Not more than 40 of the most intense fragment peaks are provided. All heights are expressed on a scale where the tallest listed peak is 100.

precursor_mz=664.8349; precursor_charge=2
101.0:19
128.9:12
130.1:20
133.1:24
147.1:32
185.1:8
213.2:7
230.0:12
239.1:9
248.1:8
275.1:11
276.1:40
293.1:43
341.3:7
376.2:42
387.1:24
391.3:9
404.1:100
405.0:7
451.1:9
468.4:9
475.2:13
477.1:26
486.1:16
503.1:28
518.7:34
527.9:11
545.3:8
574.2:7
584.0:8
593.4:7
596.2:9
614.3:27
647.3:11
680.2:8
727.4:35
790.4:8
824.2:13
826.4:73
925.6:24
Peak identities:
* 404.1 = b3
* 826.4 = y7
* 376.2 = y3
* 276.1 = b2
* 727.4 = y6
* 147.1 = y1
* 503.1 = b4
* 614.3 = y5
* 925.6 = y8
* 133.1 = a1
* 387.1 = b3-NH3
* 130.1 = y1-NH3
* 486.1 = b4-NH3
* 475.2 = a4
* 275.1 = y2
* 248.1 = a2
* 574.2 = a5
* 405.0 = b3 isotope
Match: C(cam)DQVVLHTTQK, probability 99%
PTMs: carbamidomethylation on C1
Elemental formula: C55H93N17O19S
Theoretical neutral mass: 1327.6554 Da
Mass error: -0.1 ppm
Explained intensity: 65%
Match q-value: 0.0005
Precursor neutral mass: 1327.655 Da

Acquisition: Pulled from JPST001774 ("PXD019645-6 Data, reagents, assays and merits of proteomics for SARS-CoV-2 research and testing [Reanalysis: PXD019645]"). The peptides result from digestion with trypsin. Instrument for these spectra: Orbitrap Fusion Lumos. Fragments were measured at unit resolution, so match them within 0.5 m/z.